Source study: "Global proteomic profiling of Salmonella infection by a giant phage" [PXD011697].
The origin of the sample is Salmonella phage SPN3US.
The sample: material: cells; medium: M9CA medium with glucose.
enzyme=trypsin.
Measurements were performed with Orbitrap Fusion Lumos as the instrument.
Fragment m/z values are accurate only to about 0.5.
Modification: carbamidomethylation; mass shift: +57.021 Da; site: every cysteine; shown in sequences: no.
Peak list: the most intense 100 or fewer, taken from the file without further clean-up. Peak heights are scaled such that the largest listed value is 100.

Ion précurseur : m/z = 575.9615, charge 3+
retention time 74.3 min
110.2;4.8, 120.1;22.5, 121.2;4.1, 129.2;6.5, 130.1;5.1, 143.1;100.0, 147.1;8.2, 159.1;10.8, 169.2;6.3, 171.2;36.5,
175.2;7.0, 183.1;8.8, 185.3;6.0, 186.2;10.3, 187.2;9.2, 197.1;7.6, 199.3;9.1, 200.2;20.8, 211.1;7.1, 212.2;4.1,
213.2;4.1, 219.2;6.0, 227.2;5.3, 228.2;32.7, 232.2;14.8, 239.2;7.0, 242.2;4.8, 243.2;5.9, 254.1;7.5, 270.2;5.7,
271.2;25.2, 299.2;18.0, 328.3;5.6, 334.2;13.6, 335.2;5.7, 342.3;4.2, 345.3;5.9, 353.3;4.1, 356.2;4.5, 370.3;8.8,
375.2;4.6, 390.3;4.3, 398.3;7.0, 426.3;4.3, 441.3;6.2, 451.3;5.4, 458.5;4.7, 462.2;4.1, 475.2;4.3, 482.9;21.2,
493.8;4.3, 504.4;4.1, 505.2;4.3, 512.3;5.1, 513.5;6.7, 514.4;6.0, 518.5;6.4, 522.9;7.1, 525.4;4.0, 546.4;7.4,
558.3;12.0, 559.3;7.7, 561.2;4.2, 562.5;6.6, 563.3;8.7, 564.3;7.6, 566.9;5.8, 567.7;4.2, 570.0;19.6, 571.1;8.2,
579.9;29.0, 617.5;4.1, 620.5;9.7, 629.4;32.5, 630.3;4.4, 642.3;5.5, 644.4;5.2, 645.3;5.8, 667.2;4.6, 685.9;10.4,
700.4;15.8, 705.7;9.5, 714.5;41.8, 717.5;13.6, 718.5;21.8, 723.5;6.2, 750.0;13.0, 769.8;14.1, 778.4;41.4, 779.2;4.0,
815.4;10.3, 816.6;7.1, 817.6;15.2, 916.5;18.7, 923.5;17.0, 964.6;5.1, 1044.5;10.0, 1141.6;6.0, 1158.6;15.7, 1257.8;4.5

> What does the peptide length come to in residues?
Peptide length = 16 residues.

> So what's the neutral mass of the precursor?
1724.863 Da, calculated as (m/z − 1.00728) × 3.

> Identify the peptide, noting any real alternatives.
GLGAGLVNQTDHW(+31.99)IGR
Estimated probability: 90%
Not ruled out: none close

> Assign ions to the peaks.
110.2 (imm. H) | 143.1 (a2) | 171.2 (b2) | 175.2 (y1) | 200.2 (a3) | 228.2 (b3) | 232.2 (y2) | 271.2 (a4) | 299.2 (b4) | 345.3 (y3) | 356.2 (b5) | 451.3 (b6-H2O) | 522.9 (y8^2) | 563.3 (y4) | 570.0 (precursor-H2O^3) | 579.9 (y9^2) | 620.5 (y10-H2O^2) | 629.4 (y10^2) | 685.9 (y11^2) | 700.4 (y5) | 714.5 (y12^2) | 750.0 (y13^2) | 778.4 (y14^2) | 815.4 (y6) | 916.5 (y7) | 1044.5 (y8) | 1141.6 (y9-NH3) | 1158.6 (y9)

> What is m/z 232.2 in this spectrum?
The identity of the m/z 232.2 peak is y2: the last 2 residues (GR), charge 1+.